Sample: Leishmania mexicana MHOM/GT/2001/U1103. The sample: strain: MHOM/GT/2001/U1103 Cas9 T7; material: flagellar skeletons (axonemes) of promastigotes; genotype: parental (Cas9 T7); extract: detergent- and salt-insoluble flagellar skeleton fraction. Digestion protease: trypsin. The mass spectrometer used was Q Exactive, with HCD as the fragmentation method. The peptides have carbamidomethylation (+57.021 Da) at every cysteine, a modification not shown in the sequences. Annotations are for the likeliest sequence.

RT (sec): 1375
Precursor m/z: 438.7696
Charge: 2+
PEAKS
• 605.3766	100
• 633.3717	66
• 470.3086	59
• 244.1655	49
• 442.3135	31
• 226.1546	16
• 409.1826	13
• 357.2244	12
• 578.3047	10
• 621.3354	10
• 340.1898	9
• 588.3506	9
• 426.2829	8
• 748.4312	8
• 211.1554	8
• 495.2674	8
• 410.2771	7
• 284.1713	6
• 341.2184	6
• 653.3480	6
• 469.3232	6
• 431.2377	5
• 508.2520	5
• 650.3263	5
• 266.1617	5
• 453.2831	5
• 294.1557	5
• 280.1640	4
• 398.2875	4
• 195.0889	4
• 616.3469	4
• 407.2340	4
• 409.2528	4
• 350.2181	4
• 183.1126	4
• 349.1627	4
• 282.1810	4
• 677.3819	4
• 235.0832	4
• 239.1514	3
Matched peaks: 226.1546 y(2)-H2O, 239.1514 b(2)-NH3, 244.1655 y(2), 357.2244 b(3), 442.3135 a(4), 453.2831 b(4)-NH3, 470.3086 b(4), 605.3766 a(5), 616.3469 b(5)-NH3, 633.3717 b(5)
Top candidate: RVTLYPK
Estimated confidence: probable
PTMs: none
Formula: C41H69N11O10
Theoretical neutral mass: 875.5229 Da
Share of listed intensity explained: 65%
Bond coverage: 3 of 6
Protein match: Histone H3 variant (LMXM_19_0630, E9AS15)
Measured neutral mass: 875.525 Da
Order not shown by the fragments: R1-T3, P6-K7